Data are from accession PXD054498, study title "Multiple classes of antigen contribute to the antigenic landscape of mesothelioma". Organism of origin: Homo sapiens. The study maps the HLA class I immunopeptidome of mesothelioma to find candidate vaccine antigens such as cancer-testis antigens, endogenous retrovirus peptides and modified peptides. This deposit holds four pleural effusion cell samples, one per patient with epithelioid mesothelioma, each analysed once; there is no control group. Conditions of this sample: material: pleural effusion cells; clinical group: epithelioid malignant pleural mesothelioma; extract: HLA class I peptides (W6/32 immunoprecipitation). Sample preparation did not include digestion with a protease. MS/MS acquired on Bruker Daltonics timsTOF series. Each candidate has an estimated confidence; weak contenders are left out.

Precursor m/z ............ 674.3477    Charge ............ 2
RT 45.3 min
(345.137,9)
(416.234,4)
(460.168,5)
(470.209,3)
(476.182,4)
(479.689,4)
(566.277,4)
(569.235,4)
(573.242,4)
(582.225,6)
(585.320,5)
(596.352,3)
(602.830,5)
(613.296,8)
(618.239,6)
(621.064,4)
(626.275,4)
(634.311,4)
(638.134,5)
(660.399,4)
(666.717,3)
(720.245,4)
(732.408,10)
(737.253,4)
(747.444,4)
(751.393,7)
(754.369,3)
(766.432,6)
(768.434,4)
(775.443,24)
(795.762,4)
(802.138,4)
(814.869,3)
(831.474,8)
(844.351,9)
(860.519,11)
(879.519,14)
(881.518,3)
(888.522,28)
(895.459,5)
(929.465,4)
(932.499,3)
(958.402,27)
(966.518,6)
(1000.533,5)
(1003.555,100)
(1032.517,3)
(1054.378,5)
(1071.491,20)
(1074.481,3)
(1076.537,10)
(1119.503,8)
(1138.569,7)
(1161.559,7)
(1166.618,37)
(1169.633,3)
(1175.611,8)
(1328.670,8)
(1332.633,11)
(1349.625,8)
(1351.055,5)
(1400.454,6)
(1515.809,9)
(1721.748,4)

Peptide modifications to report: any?
The answer is no.

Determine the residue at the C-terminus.
Tyrosine (Y)

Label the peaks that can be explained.
345.137	y(2) +YY
460.168	y(3) +D
573.242	y(4) +L
929.465	y(7) +RTV
1076.537	y(8) +F
1175.611	y(9) +V
775.443	b(7)
888.522	b(8) +L
1003.555	b(9) +D
1166.618	b(10) +Y
747.444	a(7)
860.519	a(8)

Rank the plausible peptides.
ATVFRTVLDYY (near certain)

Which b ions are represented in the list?
b7, b8, b9 and b10.

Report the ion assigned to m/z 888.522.
The ion b(8) gives the peak at m/z 888.522; it corresponds to the first 8 residues (ATVFRTVL), charge 1+.

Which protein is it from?
BTB/POZ domain-containing protein KCTD20 (KCTD20, Q7Z5Y7), residues 172 to 182.

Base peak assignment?
m/z 1003.555 represents b(9), namely the first 9 residues (ATVFRTVLD), charge 1+.